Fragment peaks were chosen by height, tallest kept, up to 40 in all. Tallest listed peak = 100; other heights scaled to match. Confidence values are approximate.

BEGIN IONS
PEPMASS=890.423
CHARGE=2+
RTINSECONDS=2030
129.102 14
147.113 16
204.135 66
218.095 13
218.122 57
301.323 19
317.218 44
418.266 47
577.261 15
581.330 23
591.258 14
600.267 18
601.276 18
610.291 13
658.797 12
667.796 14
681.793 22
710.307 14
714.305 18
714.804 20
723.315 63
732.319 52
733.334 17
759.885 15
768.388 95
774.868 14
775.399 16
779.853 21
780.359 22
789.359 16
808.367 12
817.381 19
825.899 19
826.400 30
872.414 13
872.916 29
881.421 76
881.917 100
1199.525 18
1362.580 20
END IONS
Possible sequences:
  EDAANNYARGHYTIGK (firm, 99%)
Modifications: none
Formula: C76H114N24O26
Theoretical neutral mass: 1778.8336 Da
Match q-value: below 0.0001
Observed mass: 1778.831 Da
Stretches of unproven order: A3-H11
Annotated peaks: 129.102 -> y_1-H2O, 147.113 -> y_1, 204.135 -> y_2, 317.218 -> y_3, 418.266 -> y_4, 581.330 -> y_5, 591.258 -> b_11-H2O^2, 600.267 -> b_11^2, 681.793 -> b_12^2, 723.315 -> b_13-H2O^2, 732.319 -> b_13^2, 768.388 -> y_14^2, 779.853 -> b_14-H2O^2, 780.359 -> b_14-H2O^2 M+1, 808.367 -> b_15-H2O^2, 825.899 -> y_15^2, 826.400 -> y_15^2 M+1, 881.421 -> prec-H2O^2, 881.917 -> prec-NH3^2, 1199.525 -> b_11, 1362.580 -> b_12

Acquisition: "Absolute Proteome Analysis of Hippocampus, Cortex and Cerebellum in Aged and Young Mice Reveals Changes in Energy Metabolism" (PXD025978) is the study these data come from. Species: Mus musculus. Experimental condition: strain: C57BL/10J; extract: SDS lysate, MED FASP LysC and trypsin digest. enzyme=trypsin. For these measurements the instrument was Q Exactive HF and fragmentation was done by HCD.